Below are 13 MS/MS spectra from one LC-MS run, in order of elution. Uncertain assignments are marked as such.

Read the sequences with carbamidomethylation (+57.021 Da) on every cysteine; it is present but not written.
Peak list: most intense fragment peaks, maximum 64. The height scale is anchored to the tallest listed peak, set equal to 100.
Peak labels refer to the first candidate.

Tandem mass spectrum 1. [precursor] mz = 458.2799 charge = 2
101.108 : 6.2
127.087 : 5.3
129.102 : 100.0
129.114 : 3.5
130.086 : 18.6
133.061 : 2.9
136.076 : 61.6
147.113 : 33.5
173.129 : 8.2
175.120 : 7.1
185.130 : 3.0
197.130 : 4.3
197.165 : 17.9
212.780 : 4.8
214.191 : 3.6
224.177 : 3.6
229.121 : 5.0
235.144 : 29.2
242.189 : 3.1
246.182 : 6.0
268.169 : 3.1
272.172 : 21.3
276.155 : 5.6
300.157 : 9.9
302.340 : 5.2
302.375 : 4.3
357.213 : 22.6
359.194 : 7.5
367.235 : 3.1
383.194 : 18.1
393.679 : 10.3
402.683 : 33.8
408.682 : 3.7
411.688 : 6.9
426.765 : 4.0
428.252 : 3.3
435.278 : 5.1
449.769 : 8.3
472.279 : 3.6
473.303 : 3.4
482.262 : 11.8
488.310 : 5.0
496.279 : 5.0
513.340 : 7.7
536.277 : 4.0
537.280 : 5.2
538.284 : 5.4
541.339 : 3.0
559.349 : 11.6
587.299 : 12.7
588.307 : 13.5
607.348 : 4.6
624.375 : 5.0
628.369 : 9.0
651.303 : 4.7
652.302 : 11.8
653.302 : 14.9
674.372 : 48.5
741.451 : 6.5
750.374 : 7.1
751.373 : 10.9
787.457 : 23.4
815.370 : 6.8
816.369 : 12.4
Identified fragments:
147.113: y1
246.182: y2
488.310: y4
559.349: y5
674.372: y6
787.457: y7
242.189: b2
357.213: b3
428.252: b4
541.339: b5
129.102: y1-H2O
130.086: y1-NH3
224.177: b2-H2O
101.108: a1
214.191: a2
513.340: a5
449.769: prec-NH3++
300.157: internal-IDA
Sequences that fit: {"KIDAIT(fo)VK": "good"}
Precursor error: +1.7 ppm | Species: Saccharomyces cerevisiae

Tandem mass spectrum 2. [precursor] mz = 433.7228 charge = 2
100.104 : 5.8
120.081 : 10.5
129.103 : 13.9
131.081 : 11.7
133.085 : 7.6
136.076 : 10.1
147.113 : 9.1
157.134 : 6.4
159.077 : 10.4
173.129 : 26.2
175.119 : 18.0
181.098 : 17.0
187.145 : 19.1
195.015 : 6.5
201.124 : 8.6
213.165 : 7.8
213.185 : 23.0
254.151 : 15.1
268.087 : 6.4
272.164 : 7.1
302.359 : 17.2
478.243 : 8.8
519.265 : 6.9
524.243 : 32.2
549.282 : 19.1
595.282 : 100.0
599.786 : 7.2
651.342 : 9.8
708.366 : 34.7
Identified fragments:
175.119: y1
524.243: y4
595.282: y5
708.366: y6
159.077: b2
272.164: b3
254.151: b3-H2O
131.081: a2
173.129: internal-SI-CO
201.124: internal-SI
120.081: imm F
Sequences that fit: {"ASIAS(fo)SFR": "tentative", "ASIASS(fo)FR": "tentative"}
Species: Saccharomyces cerevisiae

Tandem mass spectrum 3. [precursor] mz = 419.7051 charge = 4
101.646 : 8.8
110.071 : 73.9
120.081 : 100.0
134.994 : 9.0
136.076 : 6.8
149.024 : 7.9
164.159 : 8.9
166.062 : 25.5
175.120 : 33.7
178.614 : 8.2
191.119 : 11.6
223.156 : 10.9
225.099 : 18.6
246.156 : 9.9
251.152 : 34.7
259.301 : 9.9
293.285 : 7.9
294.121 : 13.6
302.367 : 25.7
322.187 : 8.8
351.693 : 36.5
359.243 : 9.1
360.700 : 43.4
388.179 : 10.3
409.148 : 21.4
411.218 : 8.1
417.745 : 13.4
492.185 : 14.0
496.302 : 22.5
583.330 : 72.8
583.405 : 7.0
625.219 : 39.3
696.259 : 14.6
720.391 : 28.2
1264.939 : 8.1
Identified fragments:
175.120: y1
246.156: y2
359.243: y3
496.302: y4
583.330: y5
720.391: y6
360.700: y6++
166.062: b1
294.121: b2
409.148: b3
625.219: b5
696.259: b6
351.693: y6-H2O++
492.185: b4-H2O
223.156: internal-LH-CO
225.099: internal-HS
251.152: internal-LH
322.187: internal-HLA
110.071: imm H
120.081: imm F
Sequences that fit: {"(fo)-HQDTDAFLHSHLAR": "good"}
Precursor error: +3.0 ppm | Species: Saccharomyces cerevisiae

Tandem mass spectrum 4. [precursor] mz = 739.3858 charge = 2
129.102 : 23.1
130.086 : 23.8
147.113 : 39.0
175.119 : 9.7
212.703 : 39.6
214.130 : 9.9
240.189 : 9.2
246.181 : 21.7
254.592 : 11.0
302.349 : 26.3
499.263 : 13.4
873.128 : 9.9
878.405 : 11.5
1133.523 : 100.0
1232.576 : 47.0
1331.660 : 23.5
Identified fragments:
147.113: y1
246.181: y2
499.263: b4
1133.523: b10
1331.660: b12
129.102: y1-H2O
130.086: y1-NH3
Sequences that fit: {"(fo)-NISRPYSATDVVK": "speculative", "NIS(fo)RPYSATDVVK": "speculative"}

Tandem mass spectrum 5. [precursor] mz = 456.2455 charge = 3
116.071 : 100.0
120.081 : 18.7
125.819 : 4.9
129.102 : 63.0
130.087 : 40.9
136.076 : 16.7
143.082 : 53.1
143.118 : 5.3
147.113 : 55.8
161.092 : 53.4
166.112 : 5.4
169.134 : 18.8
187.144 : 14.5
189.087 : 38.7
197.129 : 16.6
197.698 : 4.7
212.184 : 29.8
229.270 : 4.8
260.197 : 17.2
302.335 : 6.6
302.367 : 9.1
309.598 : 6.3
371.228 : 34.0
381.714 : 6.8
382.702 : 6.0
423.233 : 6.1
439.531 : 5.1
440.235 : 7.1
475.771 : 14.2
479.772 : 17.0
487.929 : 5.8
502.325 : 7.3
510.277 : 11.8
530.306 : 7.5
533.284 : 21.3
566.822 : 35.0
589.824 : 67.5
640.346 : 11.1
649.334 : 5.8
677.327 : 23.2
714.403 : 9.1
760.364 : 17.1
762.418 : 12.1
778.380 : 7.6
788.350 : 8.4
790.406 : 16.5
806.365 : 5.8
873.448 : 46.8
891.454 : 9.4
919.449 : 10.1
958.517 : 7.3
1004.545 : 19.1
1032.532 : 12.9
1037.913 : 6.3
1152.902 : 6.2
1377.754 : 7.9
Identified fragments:
147.113: y1
260.197: y2
502.325: y4
475.771: y7++
533.284: y8++
589.824: y9++
640.346: y10++
189.087: b2
129.102: y1-H2O
130.087: y1-NH3
371.228: y3-H2O
161.092: a2
136.076: imm Y
Sequences that fit: {"STLDREYIT(fo)LK": "good"}
Precursor error: +0.5 ppm | Species: Saccharomyces cerevisiae

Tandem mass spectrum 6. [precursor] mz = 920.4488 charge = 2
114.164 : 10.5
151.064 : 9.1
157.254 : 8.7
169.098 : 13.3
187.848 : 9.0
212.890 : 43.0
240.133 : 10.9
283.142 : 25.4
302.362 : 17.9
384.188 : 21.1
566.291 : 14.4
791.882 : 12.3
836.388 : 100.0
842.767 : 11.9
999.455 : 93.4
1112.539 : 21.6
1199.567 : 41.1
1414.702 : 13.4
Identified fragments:
836.388: y7
999.455: y8
1112.539: y9
1199.567: y10
791.882: y14++
240.133: b3-H2O
169.098: internal-PA
283.142: internal-PAN
384.188: internal-PANT
Sequences that fit: {"GSLPANTSIYPS(fo)SYQAR": "speculative", "GSLPANTSIYPSS(fo)YQAR": "speculative"}

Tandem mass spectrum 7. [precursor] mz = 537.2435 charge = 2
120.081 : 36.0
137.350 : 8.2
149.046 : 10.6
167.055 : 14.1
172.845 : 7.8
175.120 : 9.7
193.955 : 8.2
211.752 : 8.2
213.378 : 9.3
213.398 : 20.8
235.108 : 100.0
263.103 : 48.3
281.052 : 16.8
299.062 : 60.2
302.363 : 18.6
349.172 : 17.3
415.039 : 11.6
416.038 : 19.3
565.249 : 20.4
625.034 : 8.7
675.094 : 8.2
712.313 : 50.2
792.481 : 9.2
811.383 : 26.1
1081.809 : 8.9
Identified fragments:
349.172: y3
565.249: y5
712.313: y6
811.383: y7
263.103: b2
235.108: a2
120.081: imm F
Sequences that fit: {"DFVFSES(fo)SK": "tentative", "DFVFSESS(fo)K": "tentative"}
Species: Saccharomyces cerevisiae

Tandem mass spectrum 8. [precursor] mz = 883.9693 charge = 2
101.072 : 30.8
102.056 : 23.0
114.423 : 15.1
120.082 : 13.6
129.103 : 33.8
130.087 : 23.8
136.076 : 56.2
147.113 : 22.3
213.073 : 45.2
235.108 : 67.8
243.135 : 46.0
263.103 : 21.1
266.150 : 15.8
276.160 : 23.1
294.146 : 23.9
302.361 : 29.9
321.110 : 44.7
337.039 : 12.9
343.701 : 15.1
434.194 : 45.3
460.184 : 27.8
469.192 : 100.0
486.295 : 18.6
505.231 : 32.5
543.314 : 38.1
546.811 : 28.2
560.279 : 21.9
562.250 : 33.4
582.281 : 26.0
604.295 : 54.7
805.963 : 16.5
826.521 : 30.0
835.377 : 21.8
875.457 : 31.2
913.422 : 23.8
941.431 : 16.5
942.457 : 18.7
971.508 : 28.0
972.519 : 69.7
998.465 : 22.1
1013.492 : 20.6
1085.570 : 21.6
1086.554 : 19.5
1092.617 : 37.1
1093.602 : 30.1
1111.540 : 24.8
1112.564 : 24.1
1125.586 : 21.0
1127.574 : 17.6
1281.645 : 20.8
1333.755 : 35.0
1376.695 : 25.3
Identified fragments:
147.113: y1
276.160: y2
486.295: y4
543.314: y5
1092.617: y10
546.811: y10++
1333.755: y13
321.110: b2
434.194: b3
505.231: b4
562.250: b5
941.431: b8
998.465: b9
1111.540: b10
1281.645: b12
129.103: y1-H2O
130.087: y1-NH3
875.457: prec-NH3++
102.056: imm E
136.076: imm Y
Sequences that fit: {"(fo)-EYIAGIHEGLLGPIEK": "good"}
Precursor error: -0.6 ppm | Species: Saccharomyces cerevisiae

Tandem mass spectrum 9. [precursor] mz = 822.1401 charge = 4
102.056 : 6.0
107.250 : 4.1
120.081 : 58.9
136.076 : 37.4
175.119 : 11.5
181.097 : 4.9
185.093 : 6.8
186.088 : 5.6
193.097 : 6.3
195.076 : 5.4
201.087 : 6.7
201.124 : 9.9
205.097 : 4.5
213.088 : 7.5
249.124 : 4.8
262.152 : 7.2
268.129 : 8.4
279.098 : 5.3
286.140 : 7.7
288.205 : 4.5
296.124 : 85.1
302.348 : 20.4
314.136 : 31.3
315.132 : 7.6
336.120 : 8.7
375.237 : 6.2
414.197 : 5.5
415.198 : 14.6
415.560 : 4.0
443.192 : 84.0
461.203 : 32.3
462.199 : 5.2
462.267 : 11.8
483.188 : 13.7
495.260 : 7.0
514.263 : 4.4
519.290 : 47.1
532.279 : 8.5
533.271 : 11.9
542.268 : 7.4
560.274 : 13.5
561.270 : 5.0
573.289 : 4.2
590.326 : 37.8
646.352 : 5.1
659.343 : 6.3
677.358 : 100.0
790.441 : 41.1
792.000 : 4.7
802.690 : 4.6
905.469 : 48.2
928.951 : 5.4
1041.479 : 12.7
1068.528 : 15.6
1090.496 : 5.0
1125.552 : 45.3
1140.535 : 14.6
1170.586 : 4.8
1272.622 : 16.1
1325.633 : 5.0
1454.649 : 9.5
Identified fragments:
175.119: y1
262.152: y2
375.237: y3
462.267: y4
519.290: y5
590.326: y6
677.358: y7
790.441: y8
905.469: y9
1068.528: y10
1125.552: y11
1272.622: y12
213.088: b2
314.136: b3
461.203: b4
560.274: b5
659.343: y7-H2O
195.076: b2-H2O
296.124: b3-H2O
443.192: b4-H2O
542.268: b5-H2O
185.093: a2
286.140: a3
532.279: a5
186.088: internal-GGA
201.087: internal-AE
201.124: internal-IS
205.097: internal-FG
249.124: internal-TF
279.098: internal-YD
315.132: internal-GGAE
336.120: internal-GYD
483.188: internal-FGYD
102.056: imm E
120.081: imm F
136.076: imm Y
Sequences that fit: {"(fo)-SPTFVGDLTM(ox)AHEGIVGGAEFGYDISAGSISR": "good"}
Precursor error: +0.5 ppm | Species: Saccharomyces cerevisiae

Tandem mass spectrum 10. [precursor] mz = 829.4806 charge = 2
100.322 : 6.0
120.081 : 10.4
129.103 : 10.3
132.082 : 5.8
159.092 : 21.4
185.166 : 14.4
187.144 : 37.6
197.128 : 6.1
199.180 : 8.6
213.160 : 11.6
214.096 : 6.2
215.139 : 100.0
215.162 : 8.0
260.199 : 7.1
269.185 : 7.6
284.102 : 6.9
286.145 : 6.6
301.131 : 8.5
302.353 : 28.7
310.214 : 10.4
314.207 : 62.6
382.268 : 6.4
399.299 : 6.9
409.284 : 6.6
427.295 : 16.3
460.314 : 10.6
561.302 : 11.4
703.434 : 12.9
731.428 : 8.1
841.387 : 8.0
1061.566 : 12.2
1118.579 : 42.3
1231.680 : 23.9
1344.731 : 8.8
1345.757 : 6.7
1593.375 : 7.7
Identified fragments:
260.199: y2
460.314: y4
703.434: y7
1061.566: y10
1118.579: y11
1231.680: y12
1344.731: y13
215.139: b2
314.207: b3
427.295: b4
129.103: y1-H2O
197.128: b2-H2O
409.284: b4-H2O
187.144: a2
399.299: a4
185.166: internal-LV-CO
213.160: internal-LV
301.131: internal-GWG
159.092: imm W
Sequences that fit: {"TLVILGS(fo)GWGSVSLLK": "fair", "TLVILGSGWGS(fo)VSLLK": "speculative"}
Species: Saccharomyces cerevisiae

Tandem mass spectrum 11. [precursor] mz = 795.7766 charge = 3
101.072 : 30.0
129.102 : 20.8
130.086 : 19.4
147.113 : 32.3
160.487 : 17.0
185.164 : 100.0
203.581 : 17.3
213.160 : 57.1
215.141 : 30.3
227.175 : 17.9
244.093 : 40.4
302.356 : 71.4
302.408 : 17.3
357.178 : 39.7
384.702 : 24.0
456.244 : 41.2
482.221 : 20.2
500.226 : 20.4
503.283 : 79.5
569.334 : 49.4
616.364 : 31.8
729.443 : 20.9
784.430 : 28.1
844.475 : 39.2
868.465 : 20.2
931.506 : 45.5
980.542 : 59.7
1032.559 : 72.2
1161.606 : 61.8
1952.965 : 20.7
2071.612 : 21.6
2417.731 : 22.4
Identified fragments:
147.113: y1
503.283: y4
616.364: y5
729.443: y6
844.475: y7
931.506: y8
1032.559: y9
1161.606: y10
213.160: b2
456.244: b4
569.334: b5
784.430: b7
129.102: y1-H2O
130.086: y1-NH3
980.542: b9-H2O
185.164: a2
215.141: internal-LT
227.175: internal-LL
244.093: internal-QD
357.178: internal-QDI
101.072: imm Q
Sequences that fit: {"IVQDISQLTLLETSS(fo)LINELK": "good"}
Precursor error: +1.2 ppm | Species: Saccharomyces cerevisiae

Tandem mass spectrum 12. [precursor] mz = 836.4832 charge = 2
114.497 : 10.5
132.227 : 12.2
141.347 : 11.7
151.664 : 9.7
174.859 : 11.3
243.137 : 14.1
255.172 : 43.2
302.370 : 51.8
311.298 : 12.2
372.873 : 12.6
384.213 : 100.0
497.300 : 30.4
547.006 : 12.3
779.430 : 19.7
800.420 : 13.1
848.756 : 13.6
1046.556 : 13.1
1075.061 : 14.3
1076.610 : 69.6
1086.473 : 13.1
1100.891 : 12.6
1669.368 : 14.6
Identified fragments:
779.430: y7
1076.610: y10
255.172: b2
384.213: b3
497.300: b4
243.137: internal-LE
Sequences that fit: {"(fo)-ILELVPLSPTSFVTK": "speculative"}

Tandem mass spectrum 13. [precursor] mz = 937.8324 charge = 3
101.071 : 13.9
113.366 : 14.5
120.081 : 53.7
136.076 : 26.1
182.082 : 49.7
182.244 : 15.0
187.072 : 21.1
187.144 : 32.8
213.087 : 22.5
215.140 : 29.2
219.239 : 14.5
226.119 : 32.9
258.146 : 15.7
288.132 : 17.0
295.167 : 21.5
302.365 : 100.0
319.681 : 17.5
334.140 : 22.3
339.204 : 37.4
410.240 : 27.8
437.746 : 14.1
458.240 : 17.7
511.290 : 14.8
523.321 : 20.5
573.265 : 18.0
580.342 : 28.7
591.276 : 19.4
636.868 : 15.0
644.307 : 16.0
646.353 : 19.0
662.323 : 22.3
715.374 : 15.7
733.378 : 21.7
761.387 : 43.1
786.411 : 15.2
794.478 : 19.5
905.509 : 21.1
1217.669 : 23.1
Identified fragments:
182.082: y1
295.167: y2
1217.669: y11
187.072: b2
334.140: b3
591.276: b6
662.323: b7
761.387: b8
573.265: b6-H2O
644.307: b7-H2O
258.146: internal-TGV
339.204: internal-PQL
410.240: internal-PQLA
101.071: imm Q
120.081: imm F
136.076: imm Y
Sequences that fit: {"GEFTGVAVASFLQSVTPQLALGLETLY": "good"}
Precursor error: +0.4 ppm | Species: Saccharomyces cerevisiae

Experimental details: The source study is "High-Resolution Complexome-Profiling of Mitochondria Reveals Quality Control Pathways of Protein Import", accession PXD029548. Taxon: Saccharomyces cerevisiae. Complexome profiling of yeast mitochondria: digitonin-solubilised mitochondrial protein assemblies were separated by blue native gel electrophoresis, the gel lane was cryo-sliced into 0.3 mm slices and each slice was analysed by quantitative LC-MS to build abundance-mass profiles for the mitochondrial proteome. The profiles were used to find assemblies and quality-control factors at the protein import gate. Mitochondria (1 mg) isolated by differential centrifugation, solubilised in 1% digitonin, separated by blue native gradient PAGE, cryo-sliced (300 µm); slices digested and analysed by LC-MS/MS on an Orbitrap Exploris 480. Digestion protease: trypsin. The experiment used Orbitrap Exploris 480 as its mass spectrometer.